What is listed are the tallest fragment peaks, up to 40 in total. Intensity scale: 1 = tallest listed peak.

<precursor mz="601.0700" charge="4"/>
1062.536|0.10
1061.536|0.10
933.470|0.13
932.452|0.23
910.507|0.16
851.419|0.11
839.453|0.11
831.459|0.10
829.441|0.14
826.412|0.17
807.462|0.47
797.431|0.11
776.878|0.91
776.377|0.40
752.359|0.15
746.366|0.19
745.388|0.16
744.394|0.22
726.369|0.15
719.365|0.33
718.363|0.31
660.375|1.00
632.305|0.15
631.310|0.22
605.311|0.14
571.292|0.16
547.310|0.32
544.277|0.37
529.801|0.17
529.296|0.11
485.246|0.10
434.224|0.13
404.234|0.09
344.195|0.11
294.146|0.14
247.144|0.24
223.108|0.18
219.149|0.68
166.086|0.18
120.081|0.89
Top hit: QM[Oxidation]LLEIPENSPVGAVFLLESAK
Confidence: 60%
Explained peaks: immonium F = 120.081; y7++ = 404.234; y4 = 434.224; b4-NH3 = 485.246; y5-H2O = 529.296; y5 = 547.310; b5 = 631.310; b6 = 744.394; y7 = 807.462; y16++ = 829.441

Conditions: The sample originates from Homo sapiens. Proteins were subjected to digestion with trypsin. Note that fragmentation was by HCD.